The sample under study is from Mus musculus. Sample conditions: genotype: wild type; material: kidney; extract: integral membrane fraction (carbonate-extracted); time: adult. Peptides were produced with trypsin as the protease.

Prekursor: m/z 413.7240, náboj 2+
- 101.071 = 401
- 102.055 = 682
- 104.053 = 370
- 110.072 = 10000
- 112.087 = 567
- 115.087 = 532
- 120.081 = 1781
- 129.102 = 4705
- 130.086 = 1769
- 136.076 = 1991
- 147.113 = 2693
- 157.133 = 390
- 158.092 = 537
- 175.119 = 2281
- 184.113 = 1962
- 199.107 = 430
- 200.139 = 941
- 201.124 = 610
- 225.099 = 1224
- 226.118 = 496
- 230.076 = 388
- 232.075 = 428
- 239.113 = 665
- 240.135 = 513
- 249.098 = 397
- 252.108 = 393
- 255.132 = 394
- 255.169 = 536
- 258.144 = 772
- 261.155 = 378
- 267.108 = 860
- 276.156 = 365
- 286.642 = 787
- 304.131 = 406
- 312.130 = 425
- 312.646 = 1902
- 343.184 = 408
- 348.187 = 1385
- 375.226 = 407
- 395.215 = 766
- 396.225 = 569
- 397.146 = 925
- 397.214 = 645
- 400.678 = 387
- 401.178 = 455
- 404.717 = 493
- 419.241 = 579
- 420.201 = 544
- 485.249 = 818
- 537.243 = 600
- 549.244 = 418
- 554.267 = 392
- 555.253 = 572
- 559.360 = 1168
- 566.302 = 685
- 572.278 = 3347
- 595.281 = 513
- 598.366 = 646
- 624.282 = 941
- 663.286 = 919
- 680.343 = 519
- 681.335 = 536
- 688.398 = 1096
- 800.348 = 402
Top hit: [Formyl]-IISHSNK (0.80) / other (0.20)
Neutral mass: 825.433 Da
Interpreted peaks:
Imm-H 110.072
y(1)-H2O 129.102
y(1)-NH3 130.086
y(1) 147.113
b(4)++ 240.135
b(2) 255.169
y(2) 261.155
y(5)++ 286.642
SHS internal 312.130
y(6)++ 343.184
y(3) 348.187
precursor-H2O++ 404.717
y(4) 485.249
y(5)-H2O 554.267
y(5)-NH3 555.253
y(5) 572.278